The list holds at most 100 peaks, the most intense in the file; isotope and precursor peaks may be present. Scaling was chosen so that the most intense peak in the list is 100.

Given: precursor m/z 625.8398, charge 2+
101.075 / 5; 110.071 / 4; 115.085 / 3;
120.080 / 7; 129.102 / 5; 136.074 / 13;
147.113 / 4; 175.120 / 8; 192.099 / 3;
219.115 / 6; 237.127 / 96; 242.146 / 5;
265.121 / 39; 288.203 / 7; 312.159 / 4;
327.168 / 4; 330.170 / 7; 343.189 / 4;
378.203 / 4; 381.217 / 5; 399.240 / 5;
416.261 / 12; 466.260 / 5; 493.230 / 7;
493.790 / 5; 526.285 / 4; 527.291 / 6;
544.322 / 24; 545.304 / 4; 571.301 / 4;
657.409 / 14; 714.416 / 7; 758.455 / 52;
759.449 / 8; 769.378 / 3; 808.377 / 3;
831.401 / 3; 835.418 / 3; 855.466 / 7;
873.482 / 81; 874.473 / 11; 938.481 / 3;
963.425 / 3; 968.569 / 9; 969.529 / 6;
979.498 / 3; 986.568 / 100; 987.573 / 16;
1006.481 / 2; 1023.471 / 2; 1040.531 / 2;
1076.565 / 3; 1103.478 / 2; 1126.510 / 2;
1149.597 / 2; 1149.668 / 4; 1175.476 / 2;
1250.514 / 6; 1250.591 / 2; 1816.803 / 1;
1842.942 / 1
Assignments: 175.120 (y1 +R); 288.203 (y2 +L); 416.261 (y3 +Q); 544.322 (y4 +Q); 657.409 (y5 +L); 758.455 (y6 +T); 873.482 (y7 +D); 986.568 (y8 +L); 493.790 (y8^2); 265.121 (b2 +TY); 378.203 (b3 +L); 493.230 (b4 +D); 835.418 (b7 +TLQ); 1076.565 (b9 +QL); 399.240 (y3-NH3); 527.291 (y4-NH3); 855.466 (y7-H2O); 968.569 (y8-H2O); 969.529 (y8-NH3); 237.127 (a2); 312.159 (internal LDT-H2O); 330.170 (internal LDT); 136.074 (immonium Y); 987.573 (y8+i)
Shortlist:
1) TYLDTLQQLR: high, 99%
PTMs: none
Formula: C55H91N15O18
Matched intensity: 79%
Bonds covered: 8 of 9
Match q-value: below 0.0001
Measured neutral mass: 1249.665 Da

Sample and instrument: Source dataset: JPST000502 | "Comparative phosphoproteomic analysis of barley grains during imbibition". Proteins were digested with trypsin. Spectrometer: TripleTOF 5600.